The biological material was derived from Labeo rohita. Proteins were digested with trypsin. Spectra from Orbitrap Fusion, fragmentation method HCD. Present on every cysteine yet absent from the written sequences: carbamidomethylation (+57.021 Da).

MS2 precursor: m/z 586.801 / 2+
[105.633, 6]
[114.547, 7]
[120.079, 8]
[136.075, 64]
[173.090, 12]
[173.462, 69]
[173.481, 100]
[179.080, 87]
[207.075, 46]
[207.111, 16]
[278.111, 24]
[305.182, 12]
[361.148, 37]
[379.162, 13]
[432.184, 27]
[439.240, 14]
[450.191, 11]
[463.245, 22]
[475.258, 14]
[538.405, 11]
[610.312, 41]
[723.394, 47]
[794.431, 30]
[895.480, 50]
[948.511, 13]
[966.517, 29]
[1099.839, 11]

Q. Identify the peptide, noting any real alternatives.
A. (carb)-YATALFSAASK
Confidence in the match: 90%

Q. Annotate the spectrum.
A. 305.182 is y3 +ASK, 463.245 is y5 +SA, 610.312 is y6 +F, 723.394 is y7 +L, 794.431 is y8 +A, 895.480 is y9 +T, 966.517 is y10 +A, 207.075 is b1 +(carb)-Y, 278.111 is b2 +A, 379.162 is b3 +T, 450.191 is b4 +A, 439.240 is y9-H2O++, 948.511 is y10-H2O, 361.148 is b3-H2O, 432.184 is b4-H2O, 179.080 is a1, 173.090 is internal AT, 120.079 is F immonium, 136.075 is Y immonium

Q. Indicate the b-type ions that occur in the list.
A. b1, b2, b3 and b4.

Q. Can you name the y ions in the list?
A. y3, y5, y6, y7, y8, y9 and y10.

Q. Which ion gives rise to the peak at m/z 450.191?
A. Identity of m/z 450.191: b4 - the first 4 residues (YATA), charge 1+.